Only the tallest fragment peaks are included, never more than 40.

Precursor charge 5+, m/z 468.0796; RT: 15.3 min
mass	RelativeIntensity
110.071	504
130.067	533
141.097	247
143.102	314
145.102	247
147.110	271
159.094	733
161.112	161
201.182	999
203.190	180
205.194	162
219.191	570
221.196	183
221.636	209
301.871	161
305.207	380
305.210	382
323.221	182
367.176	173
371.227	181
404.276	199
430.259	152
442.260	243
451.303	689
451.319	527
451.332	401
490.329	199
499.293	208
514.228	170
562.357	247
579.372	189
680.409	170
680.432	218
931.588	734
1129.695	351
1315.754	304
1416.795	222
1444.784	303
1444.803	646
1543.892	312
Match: [iTRAQ8plex]-HGK[iTRAQ8plex]PTWEVITQK[iTRAQ8plex]
Certainty: very strong, 99%
PTMs: an iTRAQ 8-plex tag on the N-terminus, an iTRAQ 8-plex tag on K3 and an iTRAQ 8-plex tag on K12; Calculated monoisotopic mass: 2335.3780 Da; Precursor mass error: -7.0 ppm; Observed mass: 2335.362 Da; Residues whose order the peaks leave open: P4-T5
Identified fragments: y1 = 451.319; y2 = 579.372; y3 = 680.432; b1²⁺ = 221.636; b2 = 499.293; b3 = 931.588; b5 = 1129.695; b6 = 1315.754; b7 = 1444.803; b8 = 1543.892; y2-NH3 = 562.357; int(PTWE) = 514.228; imm H = 110.071; imm W = 159.094; tag ion = 305.210

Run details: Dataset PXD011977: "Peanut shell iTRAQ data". The sample comes from Arachis hypogaea. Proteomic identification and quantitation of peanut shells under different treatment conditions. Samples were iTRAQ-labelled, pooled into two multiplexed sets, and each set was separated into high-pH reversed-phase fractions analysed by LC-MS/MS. Digestion was done with trypsin. Instrument | TripleTOF 5600.